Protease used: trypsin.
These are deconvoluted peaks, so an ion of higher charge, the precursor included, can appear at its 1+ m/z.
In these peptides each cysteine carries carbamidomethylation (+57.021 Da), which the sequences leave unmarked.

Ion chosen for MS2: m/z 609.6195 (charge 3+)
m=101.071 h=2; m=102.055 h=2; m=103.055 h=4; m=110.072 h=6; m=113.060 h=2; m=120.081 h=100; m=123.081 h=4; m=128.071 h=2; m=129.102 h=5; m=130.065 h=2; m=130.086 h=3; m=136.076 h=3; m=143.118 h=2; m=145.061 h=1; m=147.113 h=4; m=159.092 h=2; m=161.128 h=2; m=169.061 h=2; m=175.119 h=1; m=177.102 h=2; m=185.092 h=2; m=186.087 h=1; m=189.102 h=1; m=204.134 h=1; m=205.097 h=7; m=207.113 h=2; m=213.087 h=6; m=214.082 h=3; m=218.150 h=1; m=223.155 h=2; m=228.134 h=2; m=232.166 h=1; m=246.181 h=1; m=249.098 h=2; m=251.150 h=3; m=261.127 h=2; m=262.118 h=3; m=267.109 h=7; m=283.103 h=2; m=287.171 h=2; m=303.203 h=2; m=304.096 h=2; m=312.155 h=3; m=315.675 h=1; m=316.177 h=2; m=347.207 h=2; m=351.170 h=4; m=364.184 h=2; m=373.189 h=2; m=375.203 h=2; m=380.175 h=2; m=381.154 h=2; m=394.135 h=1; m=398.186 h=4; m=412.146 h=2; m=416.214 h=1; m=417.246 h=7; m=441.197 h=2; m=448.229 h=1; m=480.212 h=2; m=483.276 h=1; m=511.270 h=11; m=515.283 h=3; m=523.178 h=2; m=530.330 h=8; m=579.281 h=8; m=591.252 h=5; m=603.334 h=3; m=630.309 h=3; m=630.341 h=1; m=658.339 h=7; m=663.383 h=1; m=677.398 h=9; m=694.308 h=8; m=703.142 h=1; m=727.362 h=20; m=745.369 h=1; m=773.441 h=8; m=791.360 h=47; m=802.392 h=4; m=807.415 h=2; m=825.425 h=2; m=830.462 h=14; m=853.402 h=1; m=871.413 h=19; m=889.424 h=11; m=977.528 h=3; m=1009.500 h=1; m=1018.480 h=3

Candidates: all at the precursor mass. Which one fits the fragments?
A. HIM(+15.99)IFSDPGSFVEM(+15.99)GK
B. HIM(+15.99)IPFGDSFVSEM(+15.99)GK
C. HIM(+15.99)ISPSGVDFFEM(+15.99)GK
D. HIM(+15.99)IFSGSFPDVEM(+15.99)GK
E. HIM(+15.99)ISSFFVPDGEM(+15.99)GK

Answer: D, HIM(+15.99)IFSGSFPDVEM(+15.99)GK.

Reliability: 0.99
Peak identities: {"102.06": "Imm-E", "110.07": "Imm-H", "120.08": "Imm-F", "129.10": "y1-18", "130.09": "y1-17", "145.06": "int(SG)", "147.11": "y1", "185.09": "int(PD-28)", "204.13": "y2", "213.09": "int(PD)", "223.16": "a2", "251.15": "b2", "261.13": "int(IM(+15.99))", "287.17": "y3-64", "312.16": "int(PDV)", "351.17": "y3", "364.18": "b6-18^2", "373.19": "b6^2", "380.18": "b3-18", "398.19": "b3", "416.21": "y4-64", "441.20": "int(PDVE)", "480.21": "y4", "483.28": "a4", "511.27": "b4", "515.28": "y5-64", "579.28": "y5", "630.31": "y6-64", "630.34": "a5", "658.34": "b5", "694.31": "y6", "727.36": "b6-18", "745.37": "b6", "791.36": "y7", "802.39": "b7", "825.43": "b8-64", "871.41": "b8-18", "889.42": "b8", "1018.48": "b9-18"}